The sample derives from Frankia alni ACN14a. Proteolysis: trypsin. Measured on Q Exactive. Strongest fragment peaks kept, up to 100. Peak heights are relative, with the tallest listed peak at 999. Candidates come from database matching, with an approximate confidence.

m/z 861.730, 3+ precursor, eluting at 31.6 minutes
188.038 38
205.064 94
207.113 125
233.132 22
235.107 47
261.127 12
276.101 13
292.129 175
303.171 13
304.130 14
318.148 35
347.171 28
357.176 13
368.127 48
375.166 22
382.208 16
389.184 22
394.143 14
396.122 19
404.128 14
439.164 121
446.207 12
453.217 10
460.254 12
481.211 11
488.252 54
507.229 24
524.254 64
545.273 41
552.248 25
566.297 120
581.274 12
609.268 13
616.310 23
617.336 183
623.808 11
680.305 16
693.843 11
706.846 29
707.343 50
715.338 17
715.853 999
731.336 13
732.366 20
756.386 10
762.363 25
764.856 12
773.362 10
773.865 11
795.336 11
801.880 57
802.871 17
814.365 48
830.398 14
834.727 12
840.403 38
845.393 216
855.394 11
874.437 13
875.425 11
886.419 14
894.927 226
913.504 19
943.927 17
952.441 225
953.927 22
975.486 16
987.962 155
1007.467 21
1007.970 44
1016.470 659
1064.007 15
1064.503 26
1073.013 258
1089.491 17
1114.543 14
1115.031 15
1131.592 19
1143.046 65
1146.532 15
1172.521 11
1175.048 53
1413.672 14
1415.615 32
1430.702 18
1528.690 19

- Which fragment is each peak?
  205.064 int. GM(+15.99), 207.113 a_2, 233.132 int. M(+15.99)L-CO, 235.107 b_2, 261.127 int. M(+15.99)L, 292.129 b_3, 318.148 int. GM(+15.99)L, 357.176 int. LGAD, 368.127 int. YGM(+15.99), 375.166 b_4-CH4SO, 389.184 int. M(+15.99)LGA, 439.164 b_4, 481.211 int. YGM(+15.99)L, 488.252 b_5-CH4SO, 524.254 a_5, 545.273 b_6-CH4SO, 552.248 b_5, 566.297 y_10++, 581.274 a_6, 609.268 b_6, 616.310 b_7-CH4SO, 617.336 y_5, 623.808 y_11++, 680.305 b_7, 706.846 y_13-H2O++, 707.343 y_13-NH3++, 715.338 y_6-NH3, 715.853 y_13++, 731.336 b_8-CH4SO, 732.366 y_6, 764.856 y_14-NH3++, 773.362 y_14++, 773.865 y_14++ iso1, 795.336 b_8, 801.880 y_15++, 845.393 y_16++, 874.437 y_8, 886.419 y_17-NH3++, 894.927 y_17++, 943.927 y_18-NH3++, 952.441 y_18++, 975.486 y_9, 987.962 y_19++, 1007.467 y_20-H2O++, 1007.970 y_20-H2O++ iso1, 1016.470 y_20++, 1064.007 y_21-H2O++, 1064.503 y_21-NH3++, 1073.013 y_21++, 1089.491 b_12-CH4SO, 1131.592 y_10, 1143.046 y_23-CH4SO++, 1146.532 y_22++, 1175.048 y_23++, 1413.672 y_13-NH3, 1430.702 y_13, 1528.690 y_14-NH3

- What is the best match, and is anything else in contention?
  AYGM(+15.99)LGADVSGDPSDRTAADNQTVR (99%)

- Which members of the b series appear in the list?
  b2, b3, b4, b5, b6, b7 and b8.

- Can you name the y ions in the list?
  y5, y6, y8, y9, y10, y11, y13, y14, y15, y16, y17, y18, y19, y20, y21, y22 and y23.

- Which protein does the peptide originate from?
  Anti-oxydant protein, AhpC/TSA family (FRAAL0302, Q0RTW8), residues 107 to 131.